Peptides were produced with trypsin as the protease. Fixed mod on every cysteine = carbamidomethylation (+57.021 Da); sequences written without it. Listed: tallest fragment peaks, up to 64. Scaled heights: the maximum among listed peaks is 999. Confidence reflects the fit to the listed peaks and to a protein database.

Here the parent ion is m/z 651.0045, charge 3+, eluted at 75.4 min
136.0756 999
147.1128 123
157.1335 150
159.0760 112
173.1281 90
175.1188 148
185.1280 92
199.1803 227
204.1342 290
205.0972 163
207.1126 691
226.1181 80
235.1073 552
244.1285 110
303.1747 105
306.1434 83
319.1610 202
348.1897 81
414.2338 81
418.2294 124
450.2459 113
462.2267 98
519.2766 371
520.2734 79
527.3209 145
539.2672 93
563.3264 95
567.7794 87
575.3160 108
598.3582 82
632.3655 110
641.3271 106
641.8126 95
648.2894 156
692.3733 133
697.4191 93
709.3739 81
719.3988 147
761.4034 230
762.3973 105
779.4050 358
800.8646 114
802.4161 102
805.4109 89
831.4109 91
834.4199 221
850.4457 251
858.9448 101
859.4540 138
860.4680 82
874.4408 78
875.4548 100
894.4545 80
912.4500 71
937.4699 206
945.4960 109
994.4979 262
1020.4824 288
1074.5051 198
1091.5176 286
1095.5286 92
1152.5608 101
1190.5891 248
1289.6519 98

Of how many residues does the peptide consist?
The peptide is 19 residues long.

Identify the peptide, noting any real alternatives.
- YALADKVVAGEDSITVDGK, very strong, 99%

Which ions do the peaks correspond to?
immonium Y = 136.0756, y1 = 147.1128, internal AL-CO = 157.1335, internal AL = 185.1280, y2 = 204.1342, a2 = 207.1126, b2 = 235.1073, internal DK = 244.1285, y3 = 319.1610, b3 = 348.1897, internal ADKV = 414.2338, y4 = 418.2294, y5 = 519.2766, y6 = 632.3655, y14^2+ = 709.3739, y7 = 719.3988, y16^2+ = 802.4161, y8 = 834.4199, y17-NH3^2+ = 850.4457, b17^2+ = 874.4408, y10 = 1020.4824, y11 = 1091.5176, y12 = 1190.5891, y13 = 1289.6519

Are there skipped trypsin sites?
Uncut after K6; total 1.

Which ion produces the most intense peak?
m/z 136.0756 represents immonium Y, namely the immonium ion of tyrosine.

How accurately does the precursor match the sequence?
theoretical_mz=651.0055; error=-1.5 ppm.